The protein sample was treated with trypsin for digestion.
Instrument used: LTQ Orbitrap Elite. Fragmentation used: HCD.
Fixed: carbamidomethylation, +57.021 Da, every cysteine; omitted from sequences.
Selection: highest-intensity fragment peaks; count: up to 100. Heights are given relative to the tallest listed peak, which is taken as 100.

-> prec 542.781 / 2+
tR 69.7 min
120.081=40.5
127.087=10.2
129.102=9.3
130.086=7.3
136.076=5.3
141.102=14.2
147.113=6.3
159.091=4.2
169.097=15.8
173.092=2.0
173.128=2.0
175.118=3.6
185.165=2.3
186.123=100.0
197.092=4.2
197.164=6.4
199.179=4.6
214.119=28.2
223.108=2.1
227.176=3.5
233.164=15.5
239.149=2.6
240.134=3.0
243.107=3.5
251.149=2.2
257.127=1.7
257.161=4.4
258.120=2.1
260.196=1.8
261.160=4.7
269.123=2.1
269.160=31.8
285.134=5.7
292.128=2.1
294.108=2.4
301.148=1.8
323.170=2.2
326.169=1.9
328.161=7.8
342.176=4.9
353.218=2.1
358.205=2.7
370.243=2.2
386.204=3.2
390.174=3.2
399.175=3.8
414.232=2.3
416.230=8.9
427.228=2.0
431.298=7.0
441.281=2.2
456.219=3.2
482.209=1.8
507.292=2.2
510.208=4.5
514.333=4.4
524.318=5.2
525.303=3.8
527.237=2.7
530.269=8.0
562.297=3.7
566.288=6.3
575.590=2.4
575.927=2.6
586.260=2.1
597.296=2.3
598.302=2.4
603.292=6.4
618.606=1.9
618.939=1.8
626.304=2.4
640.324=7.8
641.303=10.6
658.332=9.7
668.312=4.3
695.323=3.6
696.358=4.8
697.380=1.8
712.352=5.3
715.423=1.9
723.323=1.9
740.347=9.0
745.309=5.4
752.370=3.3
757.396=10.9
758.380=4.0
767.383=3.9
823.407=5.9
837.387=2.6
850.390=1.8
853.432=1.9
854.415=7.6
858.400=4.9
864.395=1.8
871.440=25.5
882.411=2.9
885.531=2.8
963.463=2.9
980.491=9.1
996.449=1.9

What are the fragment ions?
269.160 (y2 +HI), 416.230 (y3 +F), 530.269 (y4 +N), 658.332 (y5 +Q), 757.396 (y6 +V), 871.440 (y7 +N), 214.119 (b2 +NV), 328.161 (b3 +N), 427.228 (b4 +V), 251.149 (y2-H2O), 257.127 (y4-NH3++), 641.303 (y5-NH3), 854.415 (y7-NH3), 197.092 (b2-NH3), 186.123 (a2), 243.107 (QN internal), 285.134 (FH internal), 342.176 (NVQ internal), 390.174 (QNF internal), 399.175 (NFH internal), 456.219 (NVQN internal), 527.237 (QNFH internal), 120.081 (immonium F)

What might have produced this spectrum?
NVNVQNFHI
Probability: 0.99

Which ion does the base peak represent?
The peak at m/z 186.123 comes from a2, that is, the first 2 residues (NV), charge 1+, minus CO.

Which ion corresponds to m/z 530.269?
Ion y4 is the peak at m/z 530.269: the last 4 residues (NFHI), charge 1+.

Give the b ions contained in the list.
b2, b3 and b4.

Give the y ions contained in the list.
y2, y3, y4, y5, y6 and y7.